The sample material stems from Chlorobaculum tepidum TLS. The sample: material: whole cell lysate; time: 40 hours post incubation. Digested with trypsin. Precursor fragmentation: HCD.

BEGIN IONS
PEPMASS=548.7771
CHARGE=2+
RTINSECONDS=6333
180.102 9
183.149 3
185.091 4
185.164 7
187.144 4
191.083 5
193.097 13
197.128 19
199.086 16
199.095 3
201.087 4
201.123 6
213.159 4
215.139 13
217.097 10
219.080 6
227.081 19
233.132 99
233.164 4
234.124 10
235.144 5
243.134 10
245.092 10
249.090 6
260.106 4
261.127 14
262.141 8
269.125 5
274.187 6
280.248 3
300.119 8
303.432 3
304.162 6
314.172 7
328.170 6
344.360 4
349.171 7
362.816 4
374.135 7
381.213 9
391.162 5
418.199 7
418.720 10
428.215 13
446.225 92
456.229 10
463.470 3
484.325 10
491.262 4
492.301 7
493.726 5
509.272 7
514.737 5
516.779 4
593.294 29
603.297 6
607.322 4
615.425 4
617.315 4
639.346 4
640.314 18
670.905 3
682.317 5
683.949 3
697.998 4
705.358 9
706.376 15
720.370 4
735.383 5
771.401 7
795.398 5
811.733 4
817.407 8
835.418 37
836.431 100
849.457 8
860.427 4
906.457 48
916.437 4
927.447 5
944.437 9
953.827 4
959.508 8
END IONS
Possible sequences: {"M(ox)LPVMQFSK": "80%"}
Fragment annotation:
| m/z | ion |
|---|---|
| 197.128 | b2-CH4SO |
| 233.132 | a2 |
| 261.127 | b2 |
| 328.170 | int PVM |
| 381.213 | y3 |
| 418.720 | y7^2 |
| 456.229 | int PVMQ |
| 491.262 | y4-H2O |
| 509.272 | y4 |
| 516.779 | prec-CH4SO^2 |
| 603.297 | int PVMQF |
| 640.314 | y5 |
| 836.431 | y7 |